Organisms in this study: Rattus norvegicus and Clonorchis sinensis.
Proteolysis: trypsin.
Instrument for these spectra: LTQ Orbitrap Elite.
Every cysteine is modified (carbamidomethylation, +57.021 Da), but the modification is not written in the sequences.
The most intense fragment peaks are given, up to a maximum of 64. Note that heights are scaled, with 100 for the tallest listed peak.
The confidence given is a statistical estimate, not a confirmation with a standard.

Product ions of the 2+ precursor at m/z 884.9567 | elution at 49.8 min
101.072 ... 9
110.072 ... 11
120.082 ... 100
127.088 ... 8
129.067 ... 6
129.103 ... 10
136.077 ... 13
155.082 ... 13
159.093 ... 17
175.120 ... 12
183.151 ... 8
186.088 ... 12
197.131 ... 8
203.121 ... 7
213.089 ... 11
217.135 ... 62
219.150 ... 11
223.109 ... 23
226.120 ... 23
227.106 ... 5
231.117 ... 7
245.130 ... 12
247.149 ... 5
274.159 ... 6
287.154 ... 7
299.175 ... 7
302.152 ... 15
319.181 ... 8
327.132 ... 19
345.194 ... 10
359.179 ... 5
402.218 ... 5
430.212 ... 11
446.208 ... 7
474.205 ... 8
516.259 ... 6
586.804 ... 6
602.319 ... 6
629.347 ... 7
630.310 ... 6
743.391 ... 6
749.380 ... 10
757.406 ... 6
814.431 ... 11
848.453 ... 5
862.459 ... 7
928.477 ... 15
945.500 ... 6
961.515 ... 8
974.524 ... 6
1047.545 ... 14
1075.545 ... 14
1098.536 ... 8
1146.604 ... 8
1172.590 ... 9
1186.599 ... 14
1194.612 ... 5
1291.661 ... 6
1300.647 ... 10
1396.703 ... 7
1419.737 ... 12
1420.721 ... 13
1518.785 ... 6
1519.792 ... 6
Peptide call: AGPFGQLFRPDNFVFG
Probability: 99%
Calculated monoisotopic mass: 1767.8733 Da
Precursor mass error: +14.4 ppm
Share of listed intensity explained: 37%
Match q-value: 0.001
Labelled peaks: 101.072 [a2] | 120.082 [imm F] | 129.067 [b2] | 223.109 [y2] | 226.120 [b3] | 299.175 [internal GQL] | 302.152 [internal GPF] | 327.132 [internal PDN] | 402.218 [a5] | 430.212 [b5] | 516.259 [internal FRPD] | 974.524 [b9] | 1098.536 [y9] | 1186.599 [b11] | 1194.612 [y10-NH3] | 1300.647 [b12] | 1396.703 [y12]